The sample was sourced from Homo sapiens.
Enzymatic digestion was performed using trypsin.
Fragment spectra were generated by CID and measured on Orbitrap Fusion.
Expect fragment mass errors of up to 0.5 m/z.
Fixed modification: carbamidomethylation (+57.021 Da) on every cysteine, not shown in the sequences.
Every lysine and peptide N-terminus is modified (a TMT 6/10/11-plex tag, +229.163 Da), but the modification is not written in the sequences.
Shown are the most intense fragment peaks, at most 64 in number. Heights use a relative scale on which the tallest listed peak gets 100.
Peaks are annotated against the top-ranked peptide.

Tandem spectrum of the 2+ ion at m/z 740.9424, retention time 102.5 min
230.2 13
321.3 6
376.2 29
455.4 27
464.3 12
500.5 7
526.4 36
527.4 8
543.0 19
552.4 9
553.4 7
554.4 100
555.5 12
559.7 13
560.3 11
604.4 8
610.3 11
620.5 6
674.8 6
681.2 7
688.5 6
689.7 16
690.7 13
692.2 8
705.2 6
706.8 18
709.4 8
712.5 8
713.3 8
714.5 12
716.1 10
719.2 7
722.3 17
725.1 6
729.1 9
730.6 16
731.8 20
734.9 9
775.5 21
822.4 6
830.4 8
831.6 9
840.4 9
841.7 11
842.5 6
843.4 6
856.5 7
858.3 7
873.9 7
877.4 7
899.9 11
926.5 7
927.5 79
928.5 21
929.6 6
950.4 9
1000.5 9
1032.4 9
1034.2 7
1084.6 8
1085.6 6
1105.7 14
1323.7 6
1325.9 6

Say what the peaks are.
376.2: y1
455.4: b3
464.3: y6++
526.4: a4
554.4: b4
555.5: b4 isotope
604.4: y3
731.8: parent-H2O++
830.4: y5
877.4: b7
927.5: y6
928.5: y6 isotope
1105.7: b9

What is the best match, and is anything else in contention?
GPAVPPELDK
Confidence in the match: secure, 98%

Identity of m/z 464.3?
The identity of the m/z 464.3 peak is y6++: the last 6 residues (PPELDK), charge 2+.